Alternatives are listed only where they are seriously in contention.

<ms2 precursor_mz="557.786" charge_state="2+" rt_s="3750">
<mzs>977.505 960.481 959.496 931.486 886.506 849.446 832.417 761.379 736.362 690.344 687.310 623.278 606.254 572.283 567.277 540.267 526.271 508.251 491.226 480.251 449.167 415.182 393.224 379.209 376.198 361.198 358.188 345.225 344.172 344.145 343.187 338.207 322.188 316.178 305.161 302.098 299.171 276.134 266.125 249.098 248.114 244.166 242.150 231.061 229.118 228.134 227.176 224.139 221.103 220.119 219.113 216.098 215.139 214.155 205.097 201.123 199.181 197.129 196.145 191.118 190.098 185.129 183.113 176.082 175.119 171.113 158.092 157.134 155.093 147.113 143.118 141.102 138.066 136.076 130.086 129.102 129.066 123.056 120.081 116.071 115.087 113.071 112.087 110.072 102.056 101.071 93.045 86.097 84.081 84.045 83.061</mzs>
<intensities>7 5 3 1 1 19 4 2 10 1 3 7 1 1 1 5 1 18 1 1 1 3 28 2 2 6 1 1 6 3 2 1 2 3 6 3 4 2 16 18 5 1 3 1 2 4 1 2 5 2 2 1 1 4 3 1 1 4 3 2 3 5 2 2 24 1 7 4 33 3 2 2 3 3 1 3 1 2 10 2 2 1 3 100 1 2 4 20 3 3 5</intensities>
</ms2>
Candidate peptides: {"HQLLDDAFR": "99%"}
PTMs: none
Calculated monoisotopic mass: 1113.5567 Da
Backbone bonds with an ion: 8 of 8
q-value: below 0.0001
From protein: Putative cysteine ligase BshC (bshC, Q99UT3)
What each peak is: {"175.119": "y1", "322.188": "y2", "393.224": "y3", "508.251": "y4", "623.278": "y5", "736.362": "y6", "849.446": "y7", "977.505": "y8", "266.125": "b2", "379.209": "b3", "158.092": "y1-NH3", "305.161": "y2-NH3", "376.198": "y3-NH3", "491.226": "y4-NH3", "606.254": "y5-NH3", "832.417": "y7-NH3", "959.496": "y8-H2O", "960.481": "y8-NH3", "480.251": "y8-H2O++", "248.114": "b2-H2O", "249.098": "b2-NH3", "361.198": "b3-H2O", "191.118": "AF-CO internal", "199.181": "LL-CO internal", "201.123": "LD-CO internal", "214.155": "QL-CO internal", "219.113": "AF internal", "227.176": "LL internal", "229.118": "LD internal", "231.061": "DD internal", "242.150": "QL internal", "302.098": "DDA internal", "344.145": "LDD internal", "415.182": "LDDA internal", "449.167": "DDAF internal", "84.045": "imm Q-NH3", "86.097": "imm L/I", "101.071": "imm Q", "110.072": "imm H", "112.087": "imm R-NH3", "120.081": "imm F"}

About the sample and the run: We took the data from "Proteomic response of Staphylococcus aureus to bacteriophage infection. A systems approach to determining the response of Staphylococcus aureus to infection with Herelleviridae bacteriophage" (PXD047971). Species sampled: Staphylococcus aureus. Sample details: strain: SA191REV (sequence type 239); material: cells; medium: LB. Peptides were generated by digestion with trypsin. The spectra were recorded on Q Exactive HF.